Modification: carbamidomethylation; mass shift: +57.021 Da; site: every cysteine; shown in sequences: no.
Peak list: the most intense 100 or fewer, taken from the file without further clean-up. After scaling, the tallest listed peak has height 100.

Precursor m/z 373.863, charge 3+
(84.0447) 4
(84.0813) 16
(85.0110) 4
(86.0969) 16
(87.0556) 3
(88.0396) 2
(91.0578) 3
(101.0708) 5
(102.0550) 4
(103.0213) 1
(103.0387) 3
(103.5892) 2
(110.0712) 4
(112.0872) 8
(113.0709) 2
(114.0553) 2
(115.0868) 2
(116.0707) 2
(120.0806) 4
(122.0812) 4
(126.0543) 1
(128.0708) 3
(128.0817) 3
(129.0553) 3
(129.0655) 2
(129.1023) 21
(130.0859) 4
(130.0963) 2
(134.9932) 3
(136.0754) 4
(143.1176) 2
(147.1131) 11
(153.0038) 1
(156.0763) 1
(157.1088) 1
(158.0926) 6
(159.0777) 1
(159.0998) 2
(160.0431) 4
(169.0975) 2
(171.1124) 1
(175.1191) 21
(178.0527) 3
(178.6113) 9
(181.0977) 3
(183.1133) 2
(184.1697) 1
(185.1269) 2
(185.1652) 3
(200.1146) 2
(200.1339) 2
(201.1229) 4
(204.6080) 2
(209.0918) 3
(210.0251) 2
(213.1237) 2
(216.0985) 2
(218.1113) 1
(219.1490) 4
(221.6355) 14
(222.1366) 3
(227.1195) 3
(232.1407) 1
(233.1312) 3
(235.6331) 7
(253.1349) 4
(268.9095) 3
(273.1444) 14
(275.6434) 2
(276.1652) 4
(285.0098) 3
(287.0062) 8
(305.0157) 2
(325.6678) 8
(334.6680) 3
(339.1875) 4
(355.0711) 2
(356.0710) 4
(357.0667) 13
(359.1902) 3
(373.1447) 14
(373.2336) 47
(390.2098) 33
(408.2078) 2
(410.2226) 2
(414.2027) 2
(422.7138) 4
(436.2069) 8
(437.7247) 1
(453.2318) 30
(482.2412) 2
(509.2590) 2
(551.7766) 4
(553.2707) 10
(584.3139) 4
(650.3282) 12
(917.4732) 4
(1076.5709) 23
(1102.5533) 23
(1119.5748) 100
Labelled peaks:
175.1191 → y1 +R
276.1652 → y2 +T
390.2098 → y3 +N
553.2707 → y4 +Y
650.3282 → y5 +P
325.6678 → y5 2+
200.1146 → b1 +[Carbamyl]-R
178.6113 → b2 2+ +R
235.6331 → b3 2+ +N
422.7138 → b6 2+ +PYN
157.1088 → y1-H2O
158.0926 → y1-NH3
339.1875 → b2-NH3
453.2318 → b3-NH3
227.1195 → b3-NH3 2+
275.6434 → b4-NH3 2+
414.2027 → b6-NH3 2+
1119.5748 → p
87.0556 → immonium N
112.0872 → immonium R-NH3
136.0754 → immonium Y
Plausible peptides:
#1 [Carbamyl]-RRNPYNTR - 0.85
Mods: carbamylation on the N-terminus
Chemical formula: C45H74N20O14
Calculated mass: 1118.5693 Da
Share of listed intensity explained: 40%
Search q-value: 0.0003
Residues whose order the peaks leave open: none

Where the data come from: The study covers Chlamydomonas reinhardtii and Saccharomyces cerevisiae. Recorded for this sample: material: cell lysate; medium: full medium with 2% glucose; extract: GFP-Trap co-immunoprecipitation, on-bead tryptic digest. Cleavage enzyme: trypsin. Acquisition instrument: Q Exactive HF. Where isotope peaks gave a fragment's charge, it was converted to its singly charged m/z.